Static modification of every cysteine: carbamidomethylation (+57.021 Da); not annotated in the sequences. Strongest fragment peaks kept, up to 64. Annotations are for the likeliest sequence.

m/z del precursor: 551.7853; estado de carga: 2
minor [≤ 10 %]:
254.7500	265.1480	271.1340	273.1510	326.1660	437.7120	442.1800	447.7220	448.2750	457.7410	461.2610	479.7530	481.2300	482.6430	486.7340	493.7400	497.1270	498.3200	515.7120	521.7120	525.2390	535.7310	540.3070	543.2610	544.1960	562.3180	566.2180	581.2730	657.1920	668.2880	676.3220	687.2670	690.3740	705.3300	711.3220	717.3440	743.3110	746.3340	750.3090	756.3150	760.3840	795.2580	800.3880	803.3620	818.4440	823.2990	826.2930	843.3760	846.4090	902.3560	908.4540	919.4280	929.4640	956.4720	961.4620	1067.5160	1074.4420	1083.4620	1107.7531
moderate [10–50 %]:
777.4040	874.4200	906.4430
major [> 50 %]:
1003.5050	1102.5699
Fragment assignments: 273.15 [y5-17(2+)]; 326.17 [b3]; 461.26 [y4]; 493.74 [y9-17(2+)]; 562.32 [y5]; 690.37 [y6]; 711.32 [b7-18]; 760.38 [y7-17]; 777.40 [y7]; 843.38 [b8]; 906.44 [y8]; 956.47 [b9]; 1003.51 [y9]; 1102.57 [prec]
Sequence: VPESQTSNIK (confidence 0.99)
Mods: none
Matched intensity: 69%

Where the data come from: This sample is of Periconia digitata origin. The sample: strain: Y3 (CNCM I-4278); material: mycelium. Protein cleavage by trypsin. Instrument = timsTOF Pro.